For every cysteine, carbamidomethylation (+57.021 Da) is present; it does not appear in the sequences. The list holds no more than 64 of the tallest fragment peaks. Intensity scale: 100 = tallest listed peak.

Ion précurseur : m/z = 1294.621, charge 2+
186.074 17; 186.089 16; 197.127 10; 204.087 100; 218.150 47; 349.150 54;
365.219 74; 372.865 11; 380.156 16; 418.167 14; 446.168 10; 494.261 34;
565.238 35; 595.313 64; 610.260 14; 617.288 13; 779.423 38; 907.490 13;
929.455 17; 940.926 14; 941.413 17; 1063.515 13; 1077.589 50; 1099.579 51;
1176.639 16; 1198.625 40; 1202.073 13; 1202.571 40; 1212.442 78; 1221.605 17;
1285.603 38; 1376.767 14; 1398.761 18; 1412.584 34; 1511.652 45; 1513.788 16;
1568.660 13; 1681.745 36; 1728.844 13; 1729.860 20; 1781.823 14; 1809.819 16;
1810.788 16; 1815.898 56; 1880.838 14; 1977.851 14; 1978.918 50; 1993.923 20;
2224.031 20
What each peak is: {"218.150": "y2", "365.219": "y3", "494.261": "y4", "595.313": "y5", "779.423": "y7", "907.490": "y8", "1077.589": "y10", "1176.639": "y11", "1376.767": "y13", "1513.788": "y14", "1728.844": "y16", "1815.898": "y17", "1063.515": "y19++", "1202.073": "y22++", "186.089": "b2", "349.150": "b3", "610.260": "b6", "1212.442": "b11", "1412.584": "b13", "1511.652": "b14", "1568.660": "b15", "1681.745": "b16", "1809.819": "b17", "1880.838": "b18", "1993.923": "b19", "2224.031": "b21", "446.168": "b5-NH3", "1285.603": "precursor-H2O++", "1729.860": "y16 isotope"}
Call: NAYGGFYSSQDTVVGLQALTEFAK plus a sodium ion in place of a proton (+21.982 Da), site not determined
Certainty: 90%
Protein match: Alpha-macroglobulin receptor-binding domain-containing protein (DPMN_108714, A0A9D4K9B6); Residues: 85-108; Organism: Dreissena polymorpha

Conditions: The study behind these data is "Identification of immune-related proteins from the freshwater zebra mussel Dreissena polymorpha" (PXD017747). Sampled organism(s): Dreissena polymorpha. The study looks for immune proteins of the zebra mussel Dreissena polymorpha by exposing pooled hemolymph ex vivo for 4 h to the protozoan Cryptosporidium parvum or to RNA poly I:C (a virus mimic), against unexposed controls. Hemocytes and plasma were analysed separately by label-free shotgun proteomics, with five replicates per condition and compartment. Enzymatic digestion was performed using trypsin. Mass spectrometer: Q Exactive HF.